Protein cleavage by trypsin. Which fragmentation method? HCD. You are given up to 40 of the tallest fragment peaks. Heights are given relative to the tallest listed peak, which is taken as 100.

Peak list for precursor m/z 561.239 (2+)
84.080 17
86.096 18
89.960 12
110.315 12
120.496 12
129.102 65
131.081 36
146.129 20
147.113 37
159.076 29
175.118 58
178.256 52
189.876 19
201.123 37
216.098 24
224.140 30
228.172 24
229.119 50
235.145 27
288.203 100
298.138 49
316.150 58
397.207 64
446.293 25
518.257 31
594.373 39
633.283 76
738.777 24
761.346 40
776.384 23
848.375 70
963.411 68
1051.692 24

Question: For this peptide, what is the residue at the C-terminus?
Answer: R, that is, arginine.

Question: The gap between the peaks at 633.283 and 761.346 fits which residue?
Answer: A gap of 128.063 fits glutamine (Q), residue mass 128.059.

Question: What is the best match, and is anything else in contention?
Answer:
#1 ASDSQDDDIR (confidence 99%)

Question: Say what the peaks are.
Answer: Imm-L/I = 86.096; a2 = 131.081; b2 = 159.076; y1 = 175.118; internal DI-28 = 201.123; internal SQ = 216.098; internal DI = 229.119; y2 = 288.203; y4 = 518.257; y5 = 633.283; y6 = 761.346; y7 = 848.375; y8 = 963.411

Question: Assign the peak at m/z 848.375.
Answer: m/z 848.375 is y7: the last 7 residues (SQDDDIR), charge 1+.

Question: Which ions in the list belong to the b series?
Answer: b2.